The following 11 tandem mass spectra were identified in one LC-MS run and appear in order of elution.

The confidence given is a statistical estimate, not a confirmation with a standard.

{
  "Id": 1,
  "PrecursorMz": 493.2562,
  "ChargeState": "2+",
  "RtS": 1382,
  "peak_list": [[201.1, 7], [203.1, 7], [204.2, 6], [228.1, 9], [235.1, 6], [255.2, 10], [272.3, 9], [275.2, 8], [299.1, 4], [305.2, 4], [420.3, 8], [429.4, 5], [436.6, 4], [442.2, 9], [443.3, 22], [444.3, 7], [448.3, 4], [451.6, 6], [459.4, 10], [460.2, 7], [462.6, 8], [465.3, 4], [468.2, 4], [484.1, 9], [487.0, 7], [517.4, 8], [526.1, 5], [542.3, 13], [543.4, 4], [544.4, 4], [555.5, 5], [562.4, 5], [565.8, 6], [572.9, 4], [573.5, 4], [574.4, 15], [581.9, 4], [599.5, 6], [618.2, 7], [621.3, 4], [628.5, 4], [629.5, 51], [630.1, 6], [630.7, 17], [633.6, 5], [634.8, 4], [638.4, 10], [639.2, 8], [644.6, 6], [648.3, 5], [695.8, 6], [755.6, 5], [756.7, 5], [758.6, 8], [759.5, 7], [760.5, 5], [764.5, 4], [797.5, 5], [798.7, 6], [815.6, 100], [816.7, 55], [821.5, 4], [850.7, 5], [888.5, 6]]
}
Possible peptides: {"AVGESVGNPR": 0.99}
Formula: C40H68N14O15
Protein: Bifunctional UDP-glucose 4-epimerase and UDP-xylose 4-epimerase 3 (UGE3, Q8LDN8)
Peak assignments:
mz,ion
272.3,y2
443.3,y4
542.3,y5
629.5,y6
815.6,y8
228.1,b3
255.2,y2-NH3
797.5,y8-H2O
484.1,p-H2O++
816.7,y8 isotope

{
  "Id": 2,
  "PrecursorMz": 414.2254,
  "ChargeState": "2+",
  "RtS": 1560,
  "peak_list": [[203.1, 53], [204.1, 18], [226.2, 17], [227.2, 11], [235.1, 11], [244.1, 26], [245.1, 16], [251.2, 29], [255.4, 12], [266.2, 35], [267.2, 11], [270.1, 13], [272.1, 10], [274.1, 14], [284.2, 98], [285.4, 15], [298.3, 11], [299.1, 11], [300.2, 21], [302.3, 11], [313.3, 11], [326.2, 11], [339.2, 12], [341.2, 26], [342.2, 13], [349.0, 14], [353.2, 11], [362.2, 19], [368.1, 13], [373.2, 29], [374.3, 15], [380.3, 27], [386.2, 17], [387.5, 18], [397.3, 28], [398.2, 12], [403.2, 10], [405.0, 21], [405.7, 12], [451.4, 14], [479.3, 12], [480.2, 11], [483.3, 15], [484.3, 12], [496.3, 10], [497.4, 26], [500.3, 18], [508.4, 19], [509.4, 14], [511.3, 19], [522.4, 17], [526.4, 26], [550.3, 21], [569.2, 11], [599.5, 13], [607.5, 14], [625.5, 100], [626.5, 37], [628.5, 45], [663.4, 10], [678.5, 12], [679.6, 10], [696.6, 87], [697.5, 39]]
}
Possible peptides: {"MAVEIHK": 0.98}
Formula: C36H62N10O10S
Peak assignments:
mz,ion
284.2,y2
397.3,y3
526.4,y4
625.5,y5
696.6,y6
203.1,b2
302.3,b3
266.2,y2-H2O
380.3,y3-NH3
678.5,y6-H2O
663.4,b6-H2O
626.5,y5 isotope
697.5,y6 isotope

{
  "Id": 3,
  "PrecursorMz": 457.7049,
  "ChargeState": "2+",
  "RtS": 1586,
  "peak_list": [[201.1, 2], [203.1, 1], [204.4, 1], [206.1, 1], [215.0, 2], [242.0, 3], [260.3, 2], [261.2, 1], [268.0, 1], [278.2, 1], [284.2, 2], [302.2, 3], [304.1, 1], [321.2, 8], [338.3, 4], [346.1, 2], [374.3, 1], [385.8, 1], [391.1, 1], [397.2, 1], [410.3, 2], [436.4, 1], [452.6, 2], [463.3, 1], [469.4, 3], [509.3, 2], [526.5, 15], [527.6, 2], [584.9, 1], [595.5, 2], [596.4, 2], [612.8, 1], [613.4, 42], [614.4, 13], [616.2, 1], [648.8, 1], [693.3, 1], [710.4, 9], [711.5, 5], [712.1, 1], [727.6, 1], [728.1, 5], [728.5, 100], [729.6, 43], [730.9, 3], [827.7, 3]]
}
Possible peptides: {"SVDSGMYR": 0.99}
Formula: C37H59N11O14S
Peak assignments:
mz,ion
338.3,y2
469.4,y3
526.5,y4
613.4,y5
728.5,y6
827.7,y7
302.2,b3
321.2,y2-NH3
509.3,y4-NH3
596.4,y5-NH3
710.4,y6-H2O
527.6,y4 isotope
614.4,y5 isotope
729.6,y6 isotope

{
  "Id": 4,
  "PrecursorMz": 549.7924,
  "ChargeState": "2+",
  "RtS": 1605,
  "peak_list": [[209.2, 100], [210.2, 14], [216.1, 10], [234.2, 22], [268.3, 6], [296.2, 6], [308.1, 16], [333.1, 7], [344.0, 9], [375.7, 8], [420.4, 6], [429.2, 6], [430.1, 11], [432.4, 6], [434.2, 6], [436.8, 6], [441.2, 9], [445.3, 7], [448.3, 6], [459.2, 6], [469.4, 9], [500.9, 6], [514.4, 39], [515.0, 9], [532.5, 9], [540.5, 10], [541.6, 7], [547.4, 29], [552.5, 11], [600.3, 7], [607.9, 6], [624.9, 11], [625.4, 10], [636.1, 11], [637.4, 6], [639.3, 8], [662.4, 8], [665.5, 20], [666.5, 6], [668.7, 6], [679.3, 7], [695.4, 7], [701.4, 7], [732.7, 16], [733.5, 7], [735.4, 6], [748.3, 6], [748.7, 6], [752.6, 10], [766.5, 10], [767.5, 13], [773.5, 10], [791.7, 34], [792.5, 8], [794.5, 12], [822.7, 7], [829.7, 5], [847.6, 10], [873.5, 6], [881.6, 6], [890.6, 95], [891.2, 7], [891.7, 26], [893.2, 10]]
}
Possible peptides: {"AHVEDITVSK": 0.99}
Formula: C47H79N13O17
Peak assignments:
mz,ion
234.2,y2
434.2,y4
547.4,y5
662.4,y6
791.7,y7
890.6,y8
514.4,y9++
209.2,b2
308.1,b3
552.5,b5
665.5,b6
766.5,b7
216.1,y2-H2O
773.5,y7-H2O
873.5,y8-NH3
748.3,b7-H2O
847.6,b8-H2O
666.5,b6 isotope
792.5,y7 isotope

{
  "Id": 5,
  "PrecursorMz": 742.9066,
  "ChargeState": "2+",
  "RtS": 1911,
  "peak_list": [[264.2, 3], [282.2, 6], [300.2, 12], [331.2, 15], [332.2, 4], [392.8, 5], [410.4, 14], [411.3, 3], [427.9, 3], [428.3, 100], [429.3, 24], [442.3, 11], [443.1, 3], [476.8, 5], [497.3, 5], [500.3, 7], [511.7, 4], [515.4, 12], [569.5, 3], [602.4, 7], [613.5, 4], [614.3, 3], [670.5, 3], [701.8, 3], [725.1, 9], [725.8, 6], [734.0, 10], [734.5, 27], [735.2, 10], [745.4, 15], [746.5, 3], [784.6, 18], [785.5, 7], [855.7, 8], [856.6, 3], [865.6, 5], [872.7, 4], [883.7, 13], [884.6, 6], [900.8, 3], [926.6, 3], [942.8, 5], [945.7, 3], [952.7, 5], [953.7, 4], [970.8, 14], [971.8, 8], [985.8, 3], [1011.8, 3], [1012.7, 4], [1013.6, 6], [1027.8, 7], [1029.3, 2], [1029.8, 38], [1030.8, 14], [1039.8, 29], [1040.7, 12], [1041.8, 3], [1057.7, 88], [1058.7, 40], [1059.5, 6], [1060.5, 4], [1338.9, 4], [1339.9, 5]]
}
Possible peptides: {"RITELGNVSSPPSK": 0.99}
Formula: C63H109N19O22
Peak assignments:
mz,ion
331.2,y3
428.3,y4
515.4,y5
602.4,y6
872.7,y9
985.8,y10
500.3,b4
613.5,b5
670.5,b6
784.6,b7
883.7,b8
442.3,b8++
970.8,b9
1057.7,b10
1338.9,b13
410.4,y4-H2O
865.6,b8-H2O
952.7,b9-H2O
1039.8,b10-H2O
855.7,a8 or y9-NH3
734.0,p-H2O++
429.3,y4 isotope
785.5,b7 isotope
884.6,b8 isotope
971.8,b9 isotope
1058.7,b10 isotope

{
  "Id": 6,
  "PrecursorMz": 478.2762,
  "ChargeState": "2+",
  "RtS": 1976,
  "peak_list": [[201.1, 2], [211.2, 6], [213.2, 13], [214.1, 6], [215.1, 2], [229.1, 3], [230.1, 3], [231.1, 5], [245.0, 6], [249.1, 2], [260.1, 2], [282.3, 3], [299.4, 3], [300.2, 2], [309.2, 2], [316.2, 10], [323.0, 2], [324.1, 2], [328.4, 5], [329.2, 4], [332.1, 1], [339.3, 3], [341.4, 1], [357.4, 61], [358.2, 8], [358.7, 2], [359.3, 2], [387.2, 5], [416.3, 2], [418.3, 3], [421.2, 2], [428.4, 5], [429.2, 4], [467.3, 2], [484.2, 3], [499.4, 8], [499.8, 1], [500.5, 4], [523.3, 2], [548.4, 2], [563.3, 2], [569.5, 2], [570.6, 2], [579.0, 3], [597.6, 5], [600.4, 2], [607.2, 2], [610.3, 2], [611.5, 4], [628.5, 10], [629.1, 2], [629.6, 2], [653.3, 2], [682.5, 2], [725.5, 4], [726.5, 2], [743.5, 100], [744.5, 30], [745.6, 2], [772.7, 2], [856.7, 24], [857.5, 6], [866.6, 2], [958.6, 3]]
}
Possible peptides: {"VIDEAAPIK": 0.99}
Formula: C43H74N10O14
Peak assignments:
mz,ion
357.4,y3
428.4,y4
499.4,y5
628.5,y6
743.5,y7
856.7,y8
213.2,b2
328.4,b3
339.3,y3-H2O
611.5,y6-NH3
725.5,y7-H2O
358.2,y3 isotope
744.5,y7 isotope
857.5,y8 isotope

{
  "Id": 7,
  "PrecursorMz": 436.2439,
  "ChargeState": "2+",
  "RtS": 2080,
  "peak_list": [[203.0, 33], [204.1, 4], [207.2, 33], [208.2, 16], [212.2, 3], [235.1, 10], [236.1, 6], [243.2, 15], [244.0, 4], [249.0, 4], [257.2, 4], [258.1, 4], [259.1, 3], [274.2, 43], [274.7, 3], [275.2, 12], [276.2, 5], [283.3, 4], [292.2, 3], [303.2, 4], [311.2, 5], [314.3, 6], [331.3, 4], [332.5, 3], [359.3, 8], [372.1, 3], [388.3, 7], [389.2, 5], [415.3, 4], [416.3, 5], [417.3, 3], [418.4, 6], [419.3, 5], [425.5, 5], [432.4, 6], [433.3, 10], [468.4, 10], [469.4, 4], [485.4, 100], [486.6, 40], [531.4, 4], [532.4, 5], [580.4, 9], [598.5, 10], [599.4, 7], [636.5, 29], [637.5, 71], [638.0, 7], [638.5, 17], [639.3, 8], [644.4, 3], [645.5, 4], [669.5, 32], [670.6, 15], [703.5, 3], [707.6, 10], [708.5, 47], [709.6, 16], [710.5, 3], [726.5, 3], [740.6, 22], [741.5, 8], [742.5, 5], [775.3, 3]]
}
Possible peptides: {"MAAIPGGVR": 0.99}
Formula: C37H66N12O10S
Protein: RNA pseudouridine synthase 2, chloroplastic (At1g76050, Q3ECD0)
Peak assignments:
mz,ion
331.3,y3
388.3,y4
485.4,y5
243.2,y5++
669.5,y7
740.6,y8
203.0,b2
314.3,y3-NH3
468.4,y5-NH3
580.4,b7-H2O
274.2,b3 or y2
598.5,y6 or b7
469.4,y5-NH3 isotope
486.6,y5 isotope
670.6,y7 isotope
741.5,y8 isotope

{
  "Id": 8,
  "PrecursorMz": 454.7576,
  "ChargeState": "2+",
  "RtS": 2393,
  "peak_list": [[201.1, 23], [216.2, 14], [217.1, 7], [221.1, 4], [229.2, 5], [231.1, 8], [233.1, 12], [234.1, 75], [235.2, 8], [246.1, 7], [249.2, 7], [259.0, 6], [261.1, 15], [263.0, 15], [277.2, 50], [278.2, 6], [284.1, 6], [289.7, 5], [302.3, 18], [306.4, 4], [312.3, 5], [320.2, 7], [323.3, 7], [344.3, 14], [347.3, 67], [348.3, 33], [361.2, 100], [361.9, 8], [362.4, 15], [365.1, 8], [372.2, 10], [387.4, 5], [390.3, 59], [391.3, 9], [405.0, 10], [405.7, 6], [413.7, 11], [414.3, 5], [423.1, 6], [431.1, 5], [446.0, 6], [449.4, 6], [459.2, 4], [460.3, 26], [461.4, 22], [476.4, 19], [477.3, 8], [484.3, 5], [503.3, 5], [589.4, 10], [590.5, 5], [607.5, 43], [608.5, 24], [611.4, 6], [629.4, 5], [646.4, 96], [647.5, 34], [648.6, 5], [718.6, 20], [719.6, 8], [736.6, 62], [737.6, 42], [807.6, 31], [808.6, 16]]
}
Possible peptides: {"TAEFIISK": 0.99}
Formula: C42H69N9O13
Peak assignments:
mz,ion
234.1,y2
347.3,y3
460.3,y4
607.5,y5
736.6,y6
807.6,y7
302.3,b3
449.4,b4
216.2,y2-H2O
589.4,y5-H2O
718.6,y6-H2O
719.6,y6-H2O isotope
808.6,y7 isotope

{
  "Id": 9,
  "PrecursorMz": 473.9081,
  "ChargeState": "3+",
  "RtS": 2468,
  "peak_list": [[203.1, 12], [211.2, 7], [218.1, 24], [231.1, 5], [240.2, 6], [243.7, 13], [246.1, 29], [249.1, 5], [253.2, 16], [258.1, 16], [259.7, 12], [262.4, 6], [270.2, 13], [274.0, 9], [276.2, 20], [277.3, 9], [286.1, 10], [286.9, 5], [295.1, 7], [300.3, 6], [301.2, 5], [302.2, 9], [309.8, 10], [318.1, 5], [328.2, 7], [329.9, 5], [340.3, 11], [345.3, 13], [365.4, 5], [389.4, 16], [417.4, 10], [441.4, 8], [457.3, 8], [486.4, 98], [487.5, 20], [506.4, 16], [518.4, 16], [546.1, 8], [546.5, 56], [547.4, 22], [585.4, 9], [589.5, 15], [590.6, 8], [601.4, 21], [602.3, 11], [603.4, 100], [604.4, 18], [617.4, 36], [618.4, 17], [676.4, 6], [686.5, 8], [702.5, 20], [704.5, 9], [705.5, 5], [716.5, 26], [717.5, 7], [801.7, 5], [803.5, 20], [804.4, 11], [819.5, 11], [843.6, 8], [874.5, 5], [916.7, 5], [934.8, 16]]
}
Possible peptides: {"LRFEASDDPLEK": 0.99}
Formula: C62H98N16O22
Protein: ABC transporter G family member 11 (ABCG11, Q8RXN0)
Peak assignments:
mz,ion
276.2,y2
389.4,y3
486.4,y4
243.7,y4++
601.4,y5
716.5,y6
803.5,y7
874.5,y8
270.2,b2
417.4,b3
546.5,b4
274.0,b4++
617.4,b5
704.5,b6
819.5,b7
253.2,b2-NH3
686.5,b6-H2O
487.5,y4 isotope
547.4,b4 isotope
602.3,y5 isotope
618.4,b5 isotope
717.5,y6 isotope
804.4,y7 isotope

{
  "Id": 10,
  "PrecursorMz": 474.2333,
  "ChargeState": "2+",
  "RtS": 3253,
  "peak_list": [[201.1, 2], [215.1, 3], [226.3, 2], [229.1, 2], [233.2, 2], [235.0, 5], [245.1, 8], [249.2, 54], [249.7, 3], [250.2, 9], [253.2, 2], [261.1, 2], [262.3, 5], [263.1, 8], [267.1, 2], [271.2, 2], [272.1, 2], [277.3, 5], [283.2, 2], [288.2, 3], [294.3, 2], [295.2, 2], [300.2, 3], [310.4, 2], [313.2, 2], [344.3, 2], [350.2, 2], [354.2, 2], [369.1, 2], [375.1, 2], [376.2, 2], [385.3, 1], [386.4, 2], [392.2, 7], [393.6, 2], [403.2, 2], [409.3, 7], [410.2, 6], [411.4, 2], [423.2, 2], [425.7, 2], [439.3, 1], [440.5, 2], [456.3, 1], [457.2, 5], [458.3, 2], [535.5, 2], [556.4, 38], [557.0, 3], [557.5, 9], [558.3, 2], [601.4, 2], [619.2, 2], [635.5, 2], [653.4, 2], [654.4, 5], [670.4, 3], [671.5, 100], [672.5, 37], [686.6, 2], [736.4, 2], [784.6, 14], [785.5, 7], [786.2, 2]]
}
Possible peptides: {"YIDFFSR": 0.99}
Formula: C46H62N10O12
Peak assignments:
mz,ion
262.3,y2
409.3,y3
556.4,y4
671.5,y5
784.6,y6
277.3,b2
245.1,y2-NH3
653.4,y5-H2O
654.4,y5-NH3
249.2,a2
672.5,y5 isotope
785.5,y6 isotope

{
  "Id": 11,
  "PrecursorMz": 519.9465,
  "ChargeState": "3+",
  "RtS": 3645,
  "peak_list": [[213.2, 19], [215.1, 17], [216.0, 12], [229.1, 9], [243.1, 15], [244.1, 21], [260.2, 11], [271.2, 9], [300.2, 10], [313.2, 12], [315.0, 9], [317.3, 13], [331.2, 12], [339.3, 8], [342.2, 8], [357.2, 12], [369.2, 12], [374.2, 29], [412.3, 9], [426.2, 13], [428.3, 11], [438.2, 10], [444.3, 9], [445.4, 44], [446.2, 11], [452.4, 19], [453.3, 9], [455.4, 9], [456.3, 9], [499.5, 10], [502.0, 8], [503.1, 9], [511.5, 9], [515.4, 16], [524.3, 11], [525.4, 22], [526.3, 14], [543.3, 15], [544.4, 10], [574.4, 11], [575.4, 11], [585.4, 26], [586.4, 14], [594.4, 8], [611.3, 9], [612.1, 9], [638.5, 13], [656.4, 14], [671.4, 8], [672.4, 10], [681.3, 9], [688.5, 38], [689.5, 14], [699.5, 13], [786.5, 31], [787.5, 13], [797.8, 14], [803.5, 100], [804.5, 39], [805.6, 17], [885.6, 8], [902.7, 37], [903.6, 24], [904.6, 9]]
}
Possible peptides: {"VLGWSIVDNEAGGLK": 0.99}
Formula: C70H112N18O22
Peak assignments:
mz,ion
260.2,y2
317.3,y3
374.2,y4
445.4,y5
574.4,y6
688.5,y7
803.5,y8
902.7,y9
213.2,b2
456.3,b4
543.3,b5
656.4,b6
525.4,b5-H2O
638.5,b6-H2O
446.2,y5 isotope
689.5,y7 isotope
804.5,y8 isotope
903.6,y9 isotope

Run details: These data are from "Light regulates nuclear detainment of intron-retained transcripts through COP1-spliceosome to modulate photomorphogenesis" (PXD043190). organism=Arabidopsis thaliana. Recorded for this sample: genotype: DCS4 overexpression (Flag tag); treatment: immunoprecipitation bait DCS4 (Flag tag). The enzyme used for digestion was trypsin. Instrument: Orbitrap Fusion, HCD. Low-resolution MS/MS; allow 0.5 m/z on fragment masses.